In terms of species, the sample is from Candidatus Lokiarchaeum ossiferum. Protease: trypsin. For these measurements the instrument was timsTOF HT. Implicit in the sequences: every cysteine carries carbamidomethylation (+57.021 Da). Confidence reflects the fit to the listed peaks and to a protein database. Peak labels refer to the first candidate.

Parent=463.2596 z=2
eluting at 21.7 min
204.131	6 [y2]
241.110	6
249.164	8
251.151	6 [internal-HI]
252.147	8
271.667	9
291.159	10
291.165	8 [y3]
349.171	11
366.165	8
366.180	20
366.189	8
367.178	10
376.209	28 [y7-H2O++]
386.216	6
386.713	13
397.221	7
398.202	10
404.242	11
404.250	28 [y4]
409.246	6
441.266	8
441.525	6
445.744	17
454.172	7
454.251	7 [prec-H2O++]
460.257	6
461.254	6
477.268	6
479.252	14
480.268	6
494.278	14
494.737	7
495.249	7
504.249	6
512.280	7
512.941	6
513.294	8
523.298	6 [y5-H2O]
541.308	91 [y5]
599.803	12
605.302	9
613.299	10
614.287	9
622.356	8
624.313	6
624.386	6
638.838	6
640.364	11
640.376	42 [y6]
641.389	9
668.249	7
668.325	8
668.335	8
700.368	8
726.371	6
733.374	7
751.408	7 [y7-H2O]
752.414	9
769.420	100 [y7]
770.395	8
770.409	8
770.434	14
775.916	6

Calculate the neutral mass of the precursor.
Taking the proton mass 1.00728 off the m/z and then multiplying by 2 gives 924.505 Da.

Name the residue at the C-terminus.
Lysine (K)

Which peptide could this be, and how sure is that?
GVEVHISGK
Conf.: confident, 99%
Not ruled out: -